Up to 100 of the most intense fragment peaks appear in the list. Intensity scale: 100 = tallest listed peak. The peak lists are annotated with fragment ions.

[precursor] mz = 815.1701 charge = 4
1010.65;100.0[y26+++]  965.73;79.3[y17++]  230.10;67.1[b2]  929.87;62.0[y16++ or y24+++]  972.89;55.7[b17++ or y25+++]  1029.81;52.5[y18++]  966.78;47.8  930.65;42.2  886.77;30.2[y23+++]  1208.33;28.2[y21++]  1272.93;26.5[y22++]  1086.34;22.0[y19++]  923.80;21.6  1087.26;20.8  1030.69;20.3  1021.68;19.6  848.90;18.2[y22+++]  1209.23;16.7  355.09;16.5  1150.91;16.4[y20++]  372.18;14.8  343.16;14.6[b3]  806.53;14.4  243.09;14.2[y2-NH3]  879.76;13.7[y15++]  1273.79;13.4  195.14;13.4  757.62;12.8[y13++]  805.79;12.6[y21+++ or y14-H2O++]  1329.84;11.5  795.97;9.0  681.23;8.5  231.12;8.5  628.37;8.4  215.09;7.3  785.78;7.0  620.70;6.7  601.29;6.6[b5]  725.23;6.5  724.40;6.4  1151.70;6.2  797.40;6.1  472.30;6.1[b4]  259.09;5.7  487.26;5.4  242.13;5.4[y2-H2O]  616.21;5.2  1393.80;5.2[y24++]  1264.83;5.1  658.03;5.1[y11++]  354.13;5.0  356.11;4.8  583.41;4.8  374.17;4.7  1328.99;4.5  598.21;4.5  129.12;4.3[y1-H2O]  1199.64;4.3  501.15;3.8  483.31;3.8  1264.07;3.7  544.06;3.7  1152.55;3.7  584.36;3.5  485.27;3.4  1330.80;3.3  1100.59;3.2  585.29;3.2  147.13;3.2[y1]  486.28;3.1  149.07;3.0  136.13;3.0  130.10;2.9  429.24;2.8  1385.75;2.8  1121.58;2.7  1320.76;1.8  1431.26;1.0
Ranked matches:
  TQLEELEDELQATEDAKLRLEVNMQALK 50%
  TQLEELEDELQATEDAKLRLEVNLQAMK 45%
Another sequence also explains some of the peaks.
Observed mass: 3256.651 Da

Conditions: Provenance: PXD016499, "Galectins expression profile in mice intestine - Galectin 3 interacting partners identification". Species of origin: Mus musculus. Protease used: trypsin. Fragmentation was done with HCD. Fragment m/z values are accurate only to about 0.5.